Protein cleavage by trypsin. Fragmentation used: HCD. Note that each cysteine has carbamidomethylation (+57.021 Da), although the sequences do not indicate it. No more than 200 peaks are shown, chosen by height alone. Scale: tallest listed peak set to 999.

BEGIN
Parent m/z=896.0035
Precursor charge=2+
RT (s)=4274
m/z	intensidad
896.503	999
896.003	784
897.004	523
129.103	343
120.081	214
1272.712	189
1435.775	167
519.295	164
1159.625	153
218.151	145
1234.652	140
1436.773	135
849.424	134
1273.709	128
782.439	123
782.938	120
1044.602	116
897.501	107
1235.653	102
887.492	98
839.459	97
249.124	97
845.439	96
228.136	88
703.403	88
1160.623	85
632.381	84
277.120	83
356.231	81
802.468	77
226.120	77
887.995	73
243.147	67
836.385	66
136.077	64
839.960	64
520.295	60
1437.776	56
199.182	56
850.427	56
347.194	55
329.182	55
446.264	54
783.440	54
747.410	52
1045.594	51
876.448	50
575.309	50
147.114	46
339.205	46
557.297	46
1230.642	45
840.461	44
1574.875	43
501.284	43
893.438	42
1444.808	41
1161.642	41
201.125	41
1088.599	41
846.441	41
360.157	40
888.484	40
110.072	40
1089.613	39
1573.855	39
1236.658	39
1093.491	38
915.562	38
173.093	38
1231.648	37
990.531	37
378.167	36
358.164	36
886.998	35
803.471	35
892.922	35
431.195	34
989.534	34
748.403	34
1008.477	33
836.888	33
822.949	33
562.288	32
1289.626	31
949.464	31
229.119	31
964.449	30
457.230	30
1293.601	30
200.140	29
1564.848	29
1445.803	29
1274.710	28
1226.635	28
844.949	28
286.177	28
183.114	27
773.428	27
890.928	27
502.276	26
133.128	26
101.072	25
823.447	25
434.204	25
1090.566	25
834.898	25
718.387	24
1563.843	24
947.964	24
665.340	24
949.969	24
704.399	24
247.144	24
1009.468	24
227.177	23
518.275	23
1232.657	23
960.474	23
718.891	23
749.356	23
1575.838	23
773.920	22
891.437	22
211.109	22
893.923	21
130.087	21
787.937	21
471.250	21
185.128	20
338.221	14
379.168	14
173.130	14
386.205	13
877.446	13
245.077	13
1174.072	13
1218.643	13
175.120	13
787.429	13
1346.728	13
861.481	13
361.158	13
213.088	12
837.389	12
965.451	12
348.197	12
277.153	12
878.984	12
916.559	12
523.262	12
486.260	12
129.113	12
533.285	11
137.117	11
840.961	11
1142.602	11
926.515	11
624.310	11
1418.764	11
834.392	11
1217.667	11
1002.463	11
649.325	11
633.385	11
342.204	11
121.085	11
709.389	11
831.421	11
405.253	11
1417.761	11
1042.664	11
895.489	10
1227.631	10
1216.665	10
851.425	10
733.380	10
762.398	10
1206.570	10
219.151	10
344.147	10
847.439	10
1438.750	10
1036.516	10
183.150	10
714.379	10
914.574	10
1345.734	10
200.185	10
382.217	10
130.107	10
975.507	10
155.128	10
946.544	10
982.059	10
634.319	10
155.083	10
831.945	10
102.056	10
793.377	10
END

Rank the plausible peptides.
  INKYLDEIVKEVEAK (99%)

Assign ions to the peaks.
102.056 immonium E | 129.103 y(1)-H2O | 130.087 y(1)-NH3 | 130.107 y(1)-H2O+i | 136.077 immonium Y | 147.114 y(1) | 200.140 a(2) | 201.125 y(2)-NH3 | 211.109 b(2)-NH3 | 218.151 y(2) | 228.136 b(2) | 243.147 internal NK | 245.077 internal DE | 329.182 y(3)-H2O | 338.221 b(3)-H2O | 339.205 b(3)-NH3 | 342.204 internal EIV | 347.194 y(3) | 348.197 y(3)+i | 356.231 b(3) | 358.164 internal LDE | 405.253 internal KYL | 446.264 y(4) | 457.230 internal DEIV | 471.250 internal LDEI | 486.260 b(8)-H2O^2 | 501.284 b(4)-H2O | 519.295 b(4) | 520.295 b(4)+i | 557.297 y(5)-H2O | 575.309 y(5) | 632.381 b(5) | 633.385 b(5)+i | 703.403 y(6) | 709.389 y(12)-H2O^2 | 718.387 y(12)^2 | 718.891 y(12)^2+i | 747.410 b(6) | 773.428 y(13)-H2O^2 | 773.920 y(13)-NH3^2 | 782.439 y(13)^2 | 782.938 y(13)^2+i | 783.440 y(13)^2+2i | 787.429 b(13)^2 | 787.937 b(13)^2+i | 802.468 y(7) | 803.471 y(7)+i | 822.949 b(14)^2 | 823.447 b(14)^2+i | 839.459 y(14)^2 | 839.960 y(14)^2+i | 840.461 y(14)^2+2i | 840.961 y(14)^2+3i | 876.448 b(7) | 886.998 p-H2O^2 | 887.492 p-NH3^2 | 887.995 p-NH3^2+i | 896.003 p^2 | 896.503 p^2+i | 897.004 p^2+2i | 897.501 p^2+3i | 915.562 y(8) | 916.559 y(8)+i | 989.534 b(8) | 990.531 b(8)+i | 1044.602 y(9) | 1088.599 b(9) | 1142.602 y(10)-NH3 | 1159.625 y(10) | 1160.623 y(10)+i | 1272.712 y(11) | 1273.709 y(11)+i | 1274.710 y(11)+2i | 1345.734 b(11) | 1346.728 b(11)+i | 1417.761 y(12)-H2O | 1418.764 y(12)-H2O+i | 1435.775 y(12) | 1436.773 y(12)+i | 1437.776 y(12)+2i | 1444.808 b(12) | 1445.803 b(12)+i | 1573.855 b(13)
Looks chimeric with: DLYTQQKVEILTALR [z=2] - 175.120 y(1) | 229.119 b(2) | 877.446 b(7) | 914.574 y(8) | 1042.664 y(9) | 1218.643 b(10)